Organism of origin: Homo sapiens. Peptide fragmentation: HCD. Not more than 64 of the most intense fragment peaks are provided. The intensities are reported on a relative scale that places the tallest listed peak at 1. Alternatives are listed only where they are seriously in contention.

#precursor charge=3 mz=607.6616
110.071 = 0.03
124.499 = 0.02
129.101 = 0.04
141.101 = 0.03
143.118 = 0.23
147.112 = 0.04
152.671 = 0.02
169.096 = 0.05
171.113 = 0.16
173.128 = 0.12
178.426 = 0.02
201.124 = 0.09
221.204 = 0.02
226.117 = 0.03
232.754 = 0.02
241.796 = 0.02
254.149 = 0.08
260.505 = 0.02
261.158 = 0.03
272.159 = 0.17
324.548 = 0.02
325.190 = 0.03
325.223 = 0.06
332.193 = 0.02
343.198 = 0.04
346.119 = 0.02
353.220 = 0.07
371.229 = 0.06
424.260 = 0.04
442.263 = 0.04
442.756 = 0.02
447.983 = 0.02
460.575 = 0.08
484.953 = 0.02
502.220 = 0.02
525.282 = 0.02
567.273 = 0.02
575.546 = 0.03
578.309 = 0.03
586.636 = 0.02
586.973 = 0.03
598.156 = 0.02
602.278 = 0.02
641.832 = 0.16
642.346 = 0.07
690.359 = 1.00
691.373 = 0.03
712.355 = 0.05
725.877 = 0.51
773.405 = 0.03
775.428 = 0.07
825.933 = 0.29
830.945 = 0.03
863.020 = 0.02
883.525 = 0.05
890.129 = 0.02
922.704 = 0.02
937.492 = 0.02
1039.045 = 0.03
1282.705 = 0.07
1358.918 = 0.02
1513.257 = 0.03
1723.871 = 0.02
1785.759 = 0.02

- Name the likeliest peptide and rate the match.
  AVTVAPPGARQGQQQAGGK - 0.99

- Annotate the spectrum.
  {"y1": 147.11, "y3": 261.16, "y4": 332.19, "y13^2+": 641.83, "y14^2+": 690.36, "y15^2+": 725.88, "y17^2+": 825.93, "b2": 171.11, "b3": 272.16, "b4": 371.23, "b5": 442.26, "y1-18": 129.10, "b3-18": 254.15, "b4-18": 353.22, "a2": 143.12, "AP-28 internal": 141.10, "AP internal": 169.10, "VT-28 internal": 173.13, "VT internal": 201.12, "PGA internal": 226.12}

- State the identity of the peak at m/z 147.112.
  m/z 147.112 = y1; the last residue (K), charge 1+.

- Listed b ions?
  b2, b3, b4 and b5.

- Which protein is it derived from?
  Heterogeneous nuclear ribonucleoprotein U (HNRNPU, Q00839), residues 195 to 213.